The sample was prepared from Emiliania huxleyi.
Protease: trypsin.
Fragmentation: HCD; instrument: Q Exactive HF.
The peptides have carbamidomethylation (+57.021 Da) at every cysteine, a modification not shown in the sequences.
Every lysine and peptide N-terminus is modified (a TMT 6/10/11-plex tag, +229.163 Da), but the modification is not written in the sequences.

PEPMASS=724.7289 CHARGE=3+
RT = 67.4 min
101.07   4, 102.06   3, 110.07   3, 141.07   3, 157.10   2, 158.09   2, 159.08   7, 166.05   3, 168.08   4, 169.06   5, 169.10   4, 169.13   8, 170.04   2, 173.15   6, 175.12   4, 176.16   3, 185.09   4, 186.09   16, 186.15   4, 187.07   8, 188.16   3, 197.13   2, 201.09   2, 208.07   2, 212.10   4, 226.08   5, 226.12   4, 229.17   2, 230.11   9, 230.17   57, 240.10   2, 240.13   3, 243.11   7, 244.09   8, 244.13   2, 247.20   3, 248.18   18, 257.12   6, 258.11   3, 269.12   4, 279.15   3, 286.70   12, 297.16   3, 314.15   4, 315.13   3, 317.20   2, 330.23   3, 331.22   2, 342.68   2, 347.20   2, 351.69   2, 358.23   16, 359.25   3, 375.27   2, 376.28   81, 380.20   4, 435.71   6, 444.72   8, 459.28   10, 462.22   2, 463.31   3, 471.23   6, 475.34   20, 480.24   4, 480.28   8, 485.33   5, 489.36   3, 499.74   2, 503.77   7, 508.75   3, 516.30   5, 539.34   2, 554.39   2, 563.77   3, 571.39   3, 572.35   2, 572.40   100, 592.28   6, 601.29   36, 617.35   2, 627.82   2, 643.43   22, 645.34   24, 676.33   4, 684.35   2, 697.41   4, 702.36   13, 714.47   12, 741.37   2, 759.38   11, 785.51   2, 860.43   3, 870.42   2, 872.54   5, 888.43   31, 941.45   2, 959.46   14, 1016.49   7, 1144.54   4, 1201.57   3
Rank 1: QTGEGGEAGQGVSAAAPVK
ID confidence: 99%
Not ruled out: nothing close
Elemental formula: C86[13C]8H156N24[15N]2O32 | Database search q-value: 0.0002 | Source protein: Thioredoxin domain-containing protein (EHUX00137_LOCUS44058, A0A7S3X395) | Precursor neutral mass: 2171.165 Da | Stretches of unproven order: none
Fragment ions: 101.07: imm. Q, 102.06: imm. E, 141.07: TG-H2O internal, 157.10: GV internal, 158.09: GQ-CO internal, 159.08: TG internal, 169.06: GE-H2O internal, 169.10: AP internal, 169.13: PV-CO internal, 186.09: GQ internal, 187.07: GE internal, 197.13: PV internal, 201.09: EA internal, 212.10: SAA-H2O internal, 226.08: GEG-H2O internal, 226.12: GVS-H2O internal, 230.11: SAA internal, 230.17: whole tag, 240.10: GEA-H2O internal, 240.13: AAP internal, 243.11: GQG internal, 244.09: GEG internal, 244.13: GVS internal, 257.12: AGQ internal, 258.11: GEA internal, 286.70: y3++, 314.15: AGQG internal, 315.13: GGEA internal, 330.23: a1, 358.23: b1, 359.25: y1-NH3, 376.28: y1, 459.28: b2, 475.34: y2, 516.30: b3, 554.39: y3-H2O, 572.40: y3, 617.35: a4, 643.43: y4, 645.34: b4, 684.35: b5-H2O, 702.36: b5, 714.47: y5, 741.37: b6-H2O, 759.38: b6, 785.51: y6, 860.43: a7, 870.42: b7-H2O, 872.54: y7, 888.43: b7, 941.45: b8-H2O, 959.46: b8, 1016.49: b9, 1144.54: b10, 1201.57: b11